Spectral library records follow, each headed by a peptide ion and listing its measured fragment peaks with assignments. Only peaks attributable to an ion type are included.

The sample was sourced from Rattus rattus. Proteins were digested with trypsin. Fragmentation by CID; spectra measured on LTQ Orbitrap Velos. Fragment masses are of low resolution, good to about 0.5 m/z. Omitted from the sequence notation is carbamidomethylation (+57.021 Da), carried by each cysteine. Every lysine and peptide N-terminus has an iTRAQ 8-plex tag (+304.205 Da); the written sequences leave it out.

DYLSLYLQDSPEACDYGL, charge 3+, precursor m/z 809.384
467.3 94 y4
627.3 128 y5
696.4 205 b3
698.5 132 y6
743.2 98 b10-H2O++
752.1 617 b10++
783.4 162 b4
865.4 319 b12++
896.6 551 b5
897.6 111 b5 M+1
900.8 440 b13++
924.5 427 y8
925.6 126 y8 M+1
980.8 239 b14++
1011.6 223 y9
1037.9 320 b15++
1059.8 388 b6
1060.7 163 b6 M+1
1119.8 999 b16++
1126.6 92 y10
1148.3 131 b17++
1172.8 231 b7
1173.6 112 b7 M+1
1300.9 158 b8
1502.9 234 b10
1503.9 123 b10 M+1
Confidence: 99%